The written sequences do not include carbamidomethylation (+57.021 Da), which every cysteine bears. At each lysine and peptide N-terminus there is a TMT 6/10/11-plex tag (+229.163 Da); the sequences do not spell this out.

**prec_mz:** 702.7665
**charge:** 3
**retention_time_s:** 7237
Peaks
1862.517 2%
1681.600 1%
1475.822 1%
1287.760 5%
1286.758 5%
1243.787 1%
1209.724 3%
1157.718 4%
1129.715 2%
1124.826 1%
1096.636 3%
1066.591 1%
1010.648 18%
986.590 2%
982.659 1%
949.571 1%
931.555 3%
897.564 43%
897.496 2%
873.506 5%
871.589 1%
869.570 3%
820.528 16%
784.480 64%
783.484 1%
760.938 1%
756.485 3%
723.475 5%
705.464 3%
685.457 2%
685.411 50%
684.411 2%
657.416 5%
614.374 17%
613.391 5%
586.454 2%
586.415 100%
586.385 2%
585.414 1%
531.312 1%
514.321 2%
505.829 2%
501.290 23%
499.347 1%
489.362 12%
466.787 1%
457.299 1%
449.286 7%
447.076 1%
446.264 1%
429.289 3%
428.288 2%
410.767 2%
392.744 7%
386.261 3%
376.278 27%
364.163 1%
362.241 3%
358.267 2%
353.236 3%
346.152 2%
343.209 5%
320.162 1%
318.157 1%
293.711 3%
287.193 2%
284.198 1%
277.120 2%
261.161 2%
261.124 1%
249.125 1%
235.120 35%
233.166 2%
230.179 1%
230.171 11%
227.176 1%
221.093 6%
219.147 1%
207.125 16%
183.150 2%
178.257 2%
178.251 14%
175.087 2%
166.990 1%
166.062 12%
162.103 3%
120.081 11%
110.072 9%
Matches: {"GVDLAVLLFEPHPLK": 0.99}
Modifications: only the fixed ones; Elemental formula: C95[13C]8H166N20[15N]2O24; Monoisotopic mass: 2105.2654 Da; Precursor mass error: +5.8 ppm; Cleavages seen: 14 of 14; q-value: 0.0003; From protein: Riboflavin biosynthesis protein (Dhaf_3672, B8FR02); Order taken from the database: none
What each peak is: imm(H) at 110.072; imm(F) at 120.081; internal-PH-CO at 207.125; internal-LL at 227.176; whole tag at 230.171; internal-LF-CO at 233.166; internal-PH at 235.120; internal-FE-CO at 249.125; internal-LF at 261.161; internal-FE at 277.120; internal-LAV at 284.198; b_1 at 287.193; y_3^2+ at 293.711; internal-EPH-H2O at 346.152; a_2 at 358.267; y_4^2+ at 362.241; internal-EPH at 364.163; y_1 at 376.278; b_2 at 386.261; y_5^2+ at 410.767; y_2 at 489.362; b_3 at 501.290; y_3 at 586.415; b_4 at 614.374; a_5 at 657.416; b_5 at 685.411; y_4-H2O at 705.464; y_4 at 723.475; a_6 at 756.485; b_12^2+ at 760.938; b_6 at 784.480; y_5 at 820.528; a_7 at 869.570; b_7 at 897.564; y_6-H2O at 931.555; y_6 at 949.571; a_8 at 982.659; b_8 at 1010.648; y_7 at 1096.636; a_9 at 1129.715; b_9 at 1157.718; y_8 at 1209.724; b_10 at 1286.758; b_10 iso1 at 1287.760

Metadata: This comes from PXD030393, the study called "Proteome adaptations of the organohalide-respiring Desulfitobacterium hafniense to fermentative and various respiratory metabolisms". Sample origin: Desulfitobacterium hafniense DCB-2. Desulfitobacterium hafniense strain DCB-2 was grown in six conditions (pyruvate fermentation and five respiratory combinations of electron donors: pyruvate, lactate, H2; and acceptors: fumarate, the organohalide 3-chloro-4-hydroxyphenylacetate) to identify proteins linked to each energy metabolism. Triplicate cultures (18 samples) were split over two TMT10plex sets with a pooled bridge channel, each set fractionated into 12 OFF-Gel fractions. Experimental condition: strain: DCB-2; material: cells; extract: OFF-Gel peptide fraction; fraction: 05. Proteins were digested with trypsin. Recorded with HCD fragmentation (instrument: Orbitrap Fusion Lumos).